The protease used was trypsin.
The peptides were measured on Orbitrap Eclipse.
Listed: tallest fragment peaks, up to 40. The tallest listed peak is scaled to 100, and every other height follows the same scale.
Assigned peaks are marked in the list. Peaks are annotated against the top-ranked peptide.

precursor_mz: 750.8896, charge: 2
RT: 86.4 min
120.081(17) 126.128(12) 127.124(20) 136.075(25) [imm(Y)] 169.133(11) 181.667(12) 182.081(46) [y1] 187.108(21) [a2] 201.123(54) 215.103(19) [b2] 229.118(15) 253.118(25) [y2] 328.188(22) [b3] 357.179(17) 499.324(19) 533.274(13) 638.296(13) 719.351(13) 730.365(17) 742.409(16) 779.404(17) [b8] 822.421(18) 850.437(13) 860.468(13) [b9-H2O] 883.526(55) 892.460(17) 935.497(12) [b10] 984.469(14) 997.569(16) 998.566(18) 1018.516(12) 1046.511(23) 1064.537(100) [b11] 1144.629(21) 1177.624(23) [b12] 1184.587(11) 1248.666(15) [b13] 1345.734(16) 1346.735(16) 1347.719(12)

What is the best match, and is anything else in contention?
  DVIVAGHSVGEIAAY - 0.99

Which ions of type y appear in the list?
y1 and y2.

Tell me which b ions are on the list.
b2, b3, b8, b10, b11, b12 and b13.

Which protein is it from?
Malonyl CoA-acyl carrier protein transacylase (fabD, P9WNG5), residues 84 to 98.

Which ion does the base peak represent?
m/z 1064.537 represents b11, namely the first 11 residues (DVIVAGHSVGE), charge 1+.